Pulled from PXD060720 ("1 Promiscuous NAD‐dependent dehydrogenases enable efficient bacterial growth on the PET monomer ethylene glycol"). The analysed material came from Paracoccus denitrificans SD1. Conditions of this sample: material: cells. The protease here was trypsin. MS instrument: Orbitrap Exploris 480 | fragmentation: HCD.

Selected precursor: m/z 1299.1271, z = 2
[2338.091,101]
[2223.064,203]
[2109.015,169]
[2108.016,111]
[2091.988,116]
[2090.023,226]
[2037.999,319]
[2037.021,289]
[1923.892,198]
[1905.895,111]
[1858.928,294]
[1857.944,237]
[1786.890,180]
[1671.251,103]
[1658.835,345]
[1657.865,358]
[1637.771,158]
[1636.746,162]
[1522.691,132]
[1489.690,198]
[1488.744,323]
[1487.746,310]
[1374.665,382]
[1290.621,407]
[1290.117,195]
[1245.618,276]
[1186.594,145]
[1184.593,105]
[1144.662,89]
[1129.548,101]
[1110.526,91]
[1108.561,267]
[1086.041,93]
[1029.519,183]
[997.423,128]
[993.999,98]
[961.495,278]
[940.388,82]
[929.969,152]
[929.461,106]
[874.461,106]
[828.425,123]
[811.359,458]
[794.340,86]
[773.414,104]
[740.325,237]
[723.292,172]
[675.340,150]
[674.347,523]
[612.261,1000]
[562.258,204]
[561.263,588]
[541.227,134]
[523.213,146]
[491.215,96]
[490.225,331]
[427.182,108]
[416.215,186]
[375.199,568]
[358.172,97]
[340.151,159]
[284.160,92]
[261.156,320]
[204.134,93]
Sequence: [-17.0265]-QDLSNAQAEGLIEHFSTVIADNGGK
Assignment confidence: 0.99
Also possible: none found
Modified residues: cyclisation to pyroglutamate on the N-terminus | Calculated monoisotopic mass: 2596.2405 Da | Mass error: -0.3 ppm | Intensity explained: 75% | Cleavages seen: 21 of 24 | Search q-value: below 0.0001 | Precursor neutral mass: 2596.240 Da
Interpreted peaks:
- 204.134: y2
- 261.156: y3
- 340.151: b3
- 358.172: y4-NH3
- 375.199: y4
- 427.182: b4
- 490.225: y5
- 523.213: b5-H2O
- 541.227: b5
- 561.263: y6
- 612.261: b6
- 674.347: y7
- 723.292: b7-NH3
- 740.325: b7
- 773.414: y8
- 794.340: b8-NH3
- 811.359: b8
- 874.461: y9
- 929.461: y18^2
- 929.969: y18^2 isotope
- 940.388: b9
- 961.495: y10
- 997.423: b10
- 1086.041: y21^2
- 1108.561: y11
- 1129.548: y22^2
- 1245.618: y12
- 1290.117: precursor-H2O^2
- 1290.621: precursor-NH3^2
- 1374.665: y13
- 1487.746: y14
- 1488.744: y14 isotope
- 1489.690: b14
- 1636.746: b15
- 1657.865: y16
- 1786.890: y17
- 1857.944: y18
- 1905.895: b18-H2O
- 1923.892: b18
- 2090.023: b20-H2O
- 2108.016: b20
- 2109.015: b20 isotope
- 2223.064: b21